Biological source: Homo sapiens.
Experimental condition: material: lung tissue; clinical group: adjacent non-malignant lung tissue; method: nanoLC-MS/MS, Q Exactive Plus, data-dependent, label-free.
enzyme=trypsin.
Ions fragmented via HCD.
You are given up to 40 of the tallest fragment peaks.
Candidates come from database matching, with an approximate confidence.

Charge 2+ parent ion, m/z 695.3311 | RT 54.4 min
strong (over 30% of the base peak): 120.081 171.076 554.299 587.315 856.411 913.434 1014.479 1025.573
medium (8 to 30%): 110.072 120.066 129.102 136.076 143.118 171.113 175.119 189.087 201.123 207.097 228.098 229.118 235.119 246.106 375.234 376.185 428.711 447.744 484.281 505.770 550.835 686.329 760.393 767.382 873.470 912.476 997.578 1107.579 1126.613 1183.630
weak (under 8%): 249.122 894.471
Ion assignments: 120.081 (F immonium), 175.119 (y1), 201.123 (a2), 229.118 (b2), 249.122 (int FT), 375.234 (y3), 376.185 (b3), 428.711 (y8^2), 587.315 (y5), 686.329 (precursor-H2O^2), 856.411 (y8), 913.434 (y9), 1014.479 (y10)
Matches:
1) LN(deam)FTGPGDPDSIR: very likely
PTMs: deamidation on N2
Protein: Integrin beta-2 (ITGB2, P05107)
Protein positions: 49-61
Stretches of unproven order: L1-N2, P6-D8, P9-D10, S11-I12